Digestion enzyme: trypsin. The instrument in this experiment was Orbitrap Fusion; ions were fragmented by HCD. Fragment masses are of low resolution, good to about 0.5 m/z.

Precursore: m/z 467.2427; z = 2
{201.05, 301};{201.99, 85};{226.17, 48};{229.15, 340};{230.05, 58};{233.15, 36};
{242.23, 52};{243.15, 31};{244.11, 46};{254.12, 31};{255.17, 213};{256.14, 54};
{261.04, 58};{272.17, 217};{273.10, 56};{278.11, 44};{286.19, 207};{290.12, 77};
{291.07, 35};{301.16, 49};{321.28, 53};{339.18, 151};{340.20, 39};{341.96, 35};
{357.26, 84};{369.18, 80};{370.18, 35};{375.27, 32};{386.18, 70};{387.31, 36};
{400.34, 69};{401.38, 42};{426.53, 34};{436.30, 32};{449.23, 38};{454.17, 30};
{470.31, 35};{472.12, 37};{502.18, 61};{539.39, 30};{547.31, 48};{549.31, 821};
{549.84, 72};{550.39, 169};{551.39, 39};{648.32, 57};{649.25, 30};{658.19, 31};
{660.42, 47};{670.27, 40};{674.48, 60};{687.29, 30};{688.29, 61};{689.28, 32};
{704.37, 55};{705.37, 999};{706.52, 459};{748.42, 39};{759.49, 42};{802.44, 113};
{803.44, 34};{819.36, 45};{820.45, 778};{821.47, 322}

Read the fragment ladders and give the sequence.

Precursor m/z 467.2427, charge 2+, neutral mass 932.471 Da.

Reading from the C-terminal end, the y series starts at water plus a proton (19.018):
y2 272.17: +253.15 = a gap (could be P + R, in either order)
y3 386.18: +114.01 = N
y4 549.31: +163.13 = Y
y5 648.32: +99.01 = V
y6 705.37: +57.05 = G
y7 820.45: +115.08 = D
Subtracting the last y ion from MH+: 113.03 = L/I

b series, reading in from the N-terminus, initial value a proton (1.007):
b2 229.15: +228.14 = a gap (could be D + L/I, or E + V, or M + P, or N + N, in either order)
b3 286.19: +57.04 = G
b ion 759.49: +473.30 = unidentified residues
Gap from the last b ion to MH+ - H2O: 155.98 = R

Joining the ladders at b 759.49 and y 272.17: 97.17 = P

Sequence matched: LDGVYNPR (theoretical mass 932.472 Da). Telling L from I takes more than these masses.

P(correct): 99%
Peaks accounted for: 272.17: y2+ | 386.18: y3+ | 549.31: y4+ | 648.32: y5+ | 705.37: y6+ | 820.45: y7+ | 229.15: b2+ | 286.19: b3+ | 759.49: b7+ | 255.17: y2-NH3+ | 369.18: y3-NH3+ | 802.44: y7-H2O+ | 201.05: a2+ | 357.26: a4+ | 649.25: y5+ isotope | 706.52: y6+ isotope | 821.47: y7+ isotope